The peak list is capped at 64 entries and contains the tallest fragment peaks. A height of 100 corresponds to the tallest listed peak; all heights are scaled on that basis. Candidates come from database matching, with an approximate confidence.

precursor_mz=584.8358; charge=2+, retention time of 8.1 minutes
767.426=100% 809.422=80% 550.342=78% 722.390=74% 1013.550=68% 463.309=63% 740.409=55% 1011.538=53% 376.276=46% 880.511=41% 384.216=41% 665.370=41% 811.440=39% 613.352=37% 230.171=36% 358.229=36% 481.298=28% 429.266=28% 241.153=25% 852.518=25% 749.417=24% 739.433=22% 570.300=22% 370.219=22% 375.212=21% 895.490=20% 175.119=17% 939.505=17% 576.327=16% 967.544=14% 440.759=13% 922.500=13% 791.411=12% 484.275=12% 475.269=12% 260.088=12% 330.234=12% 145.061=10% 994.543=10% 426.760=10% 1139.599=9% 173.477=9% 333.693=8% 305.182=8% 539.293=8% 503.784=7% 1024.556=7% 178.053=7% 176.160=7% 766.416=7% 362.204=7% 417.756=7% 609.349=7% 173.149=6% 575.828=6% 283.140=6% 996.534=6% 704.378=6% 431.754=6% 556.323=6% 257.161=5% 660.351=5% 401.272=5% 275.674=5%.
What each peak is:
| m/z | ion |
|---|---|
| 175.12 | y_1 +R |
| 556.32 | y_5 |
| 740.41 | y_7 +PS |
| 811.44 | y_8 +A |
| 358.23 | b_1 +(tmt)-Q |
| 429.27 | b_2 +A |
| 613.35 | b_4 +PS |
| 767.43 | b_6 +PG |
| 895.49 | b_7 +Q |
| 994.54 | b_8 +V |
| 257.16 | y_2-NH3 |
| 539.29 | y_5-NH3 |
| 722.39 | y_7-H2O |
| 749.42 | b_6-H2O |
| 330.23 | a_1 |
| 401.27 | a_2 |
| 739.43 | a_6 |
| 575.83 | prec-H2O++ |
| 576.33 | prec-NH3++ |
| 283.14 | internal-PGQ |
| 230.17 | whole tag |
Leading candidate: (tmt)-QAPSPGQVR (prob. 0.99)
Molecular formula: C47[13C]4H86N15[15N]O15; Monoisotopic mass: 1167.6563 Da; Precursor error: +0.6 ppm; Matched intensity: 38%; Bond coverage: 6 of 8; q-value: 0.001

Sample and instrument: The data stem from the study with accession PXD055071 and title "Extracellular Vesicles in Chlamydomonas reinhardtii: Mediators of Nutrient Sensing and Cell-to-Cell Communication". The sample comes from Chlamydomonas reinhardtii. enzyme=trypsin. Acquired on Orbitrap Fusion with HCD.